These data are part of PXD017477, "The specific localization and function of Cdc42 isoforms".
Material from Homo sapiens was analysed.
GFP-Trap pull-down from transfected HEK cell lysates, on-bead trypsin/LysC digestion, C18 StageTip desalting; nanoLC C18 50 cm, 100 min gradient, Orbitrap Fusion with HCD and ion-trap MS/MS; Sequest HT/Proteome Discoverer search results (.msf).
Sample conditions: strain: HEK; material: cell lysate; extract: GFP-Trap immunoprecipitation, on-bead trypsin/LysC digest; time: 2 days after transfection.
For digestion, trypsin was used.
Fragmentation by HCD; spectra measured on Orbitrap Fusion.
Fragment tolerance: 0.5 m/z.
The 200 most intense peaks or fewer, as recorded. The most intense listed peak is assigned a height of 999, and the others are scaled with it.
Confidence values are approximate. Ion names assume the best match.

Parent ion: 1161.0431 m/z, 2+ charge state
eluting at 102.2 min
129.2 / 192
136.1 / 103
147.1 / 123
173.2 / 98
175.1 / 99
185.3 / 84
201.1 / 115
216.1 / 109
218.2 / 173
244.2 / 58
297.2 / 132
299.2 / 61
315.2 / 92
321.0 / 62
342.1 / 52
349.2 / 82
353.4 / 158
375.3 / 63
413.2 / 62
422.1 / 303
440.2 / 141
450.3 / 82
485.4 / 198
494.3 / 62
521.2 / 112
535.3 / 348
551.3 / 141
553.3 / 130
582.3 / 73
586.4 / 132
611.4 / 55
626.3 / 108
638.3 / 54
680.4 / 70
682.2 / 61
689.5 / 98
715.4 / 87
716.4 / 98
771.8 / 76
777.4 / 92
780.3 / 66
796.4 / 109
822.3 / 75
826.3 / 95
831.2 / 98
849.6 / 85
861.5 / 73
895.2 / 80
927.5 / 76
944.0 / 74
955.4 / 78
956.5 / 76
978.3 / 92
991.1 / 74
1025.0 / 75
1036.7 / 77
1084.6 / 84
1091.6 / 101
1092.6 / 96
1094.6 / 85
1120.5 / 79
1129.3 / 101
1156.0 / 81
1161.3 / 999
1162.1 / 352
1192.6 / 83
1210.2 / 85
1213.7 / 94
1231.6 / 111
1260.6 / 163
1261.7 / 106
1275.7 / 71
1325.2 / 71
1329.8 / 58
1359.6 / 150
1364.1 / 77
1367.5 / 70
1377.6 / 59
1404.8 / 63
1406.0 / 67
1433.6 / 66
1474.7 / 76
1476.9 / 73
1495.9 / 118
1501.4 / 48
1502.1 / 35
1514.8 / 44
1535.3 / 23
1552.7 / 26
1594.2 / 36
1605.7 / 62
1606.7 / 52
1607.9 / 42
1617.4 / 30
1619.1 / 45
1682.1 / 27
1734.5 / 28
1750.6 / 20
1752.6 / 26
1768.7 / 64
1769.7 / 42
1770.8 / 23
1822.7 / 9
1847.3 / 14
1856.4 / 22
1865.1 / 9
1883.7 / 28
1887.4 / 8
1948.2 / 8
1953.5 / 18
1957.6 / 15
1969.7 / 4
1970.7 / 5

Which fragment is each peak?
147.1	y1+ +K
218.2	y2+ +A
349.2	y3+ +M
450.3	y4+ +T
551.3	y5+ +T
826.3	y7+ +FQ
955.4	y8+ +E
1084.6	y9+ +E
1231.6	y10+ +F
1359.6	y11+ +K
680.4	y11++
1474.7	y12+ +D
1605.7	y13+ +M
1768.7	y14+ +Y
353.4	b3+ +(-17.03)-QQL
440.2	b4+ +S
553.3	b5+ +L
716.4	b6+ +Y
1495.9	b12+
129.2	y1-H2O+
1750.6	y14-H2O+
1865.1	y15-NH3+
422.1	b4-H2O+
535.3	b5-H2O+
1752.6	b14-H2O+
136.1	immonium Y
1606.7	y13+ iso1
1769.7	y14+ iso1

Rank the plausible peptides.
#1 (-17.03)-QQLSLYMDKFEEFQTTMAK | 99%

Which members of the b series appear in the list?
b3, b4, b5, b6 and b12.

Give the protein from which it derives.
Gamma-taxilin (TXLNG, Q9NUQ3), residues 352 to 370.

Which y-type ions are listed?
y1, y2, y3, y4, y5, y7, y8, y9, y10, y11, y12, y13 and y14.